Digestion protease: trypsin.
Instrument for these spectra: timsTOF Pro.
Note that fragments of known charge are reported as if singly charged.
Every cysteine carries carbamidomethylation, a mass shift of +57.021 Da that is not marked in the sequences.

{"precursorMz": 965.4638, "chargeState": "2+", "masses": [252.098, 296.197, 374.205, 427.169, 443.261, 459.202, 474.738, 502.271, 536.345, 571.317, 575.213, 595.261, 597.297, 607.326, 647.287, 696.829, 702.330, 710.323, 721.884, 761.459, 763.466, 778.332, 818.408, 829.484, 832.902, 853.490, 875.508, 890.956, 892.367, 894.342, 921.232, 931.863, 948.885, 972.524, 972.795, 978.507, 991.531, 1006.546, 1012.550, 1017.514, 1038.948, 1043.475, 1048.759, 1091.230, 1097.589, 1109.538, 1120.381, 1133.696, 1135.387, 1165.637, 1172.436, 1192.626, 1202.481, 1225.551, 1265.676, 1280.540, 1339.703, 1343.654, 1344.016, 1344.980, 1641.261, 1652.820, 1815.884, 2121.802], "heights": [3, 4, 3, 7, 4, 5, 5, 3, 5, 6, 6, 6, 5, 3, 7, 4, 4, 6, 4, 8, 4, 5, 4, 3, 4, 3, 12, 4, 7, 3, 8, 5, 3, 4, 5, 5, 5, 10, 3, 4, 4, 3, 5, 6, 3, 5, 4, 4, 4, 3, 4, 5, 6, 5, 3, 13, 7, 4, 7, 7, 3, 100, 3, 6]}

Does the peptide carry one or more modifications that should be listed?
Affirmative: deamidation on N4.

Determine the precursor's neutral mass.
1928.913 Da, calculated as (m/z − 1.00728) × 2.

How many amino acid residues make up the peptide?
It contains 15 residues.

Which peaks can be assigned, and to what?
502.271 int(PQYL), 536.345 y4, 647.287 int(PN[Deamidated]TFW), 761.459 y6, 778.332 int(PN[Deamidated]TFWM), 818.408 y13-NH3^2, 875.508 y7, 1006.546 y8, 1192.626 y9, 1339.703 y10, 1652.820 y13, 1815.884 y14

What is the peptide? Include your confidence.
NYPN[Deamidated]TFWMNPQYLIK, 95%

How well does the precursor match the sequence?
The calculated m/z is 965.4638, so the error is 0.0 ppm.

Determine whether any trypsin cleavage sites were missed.
No, none.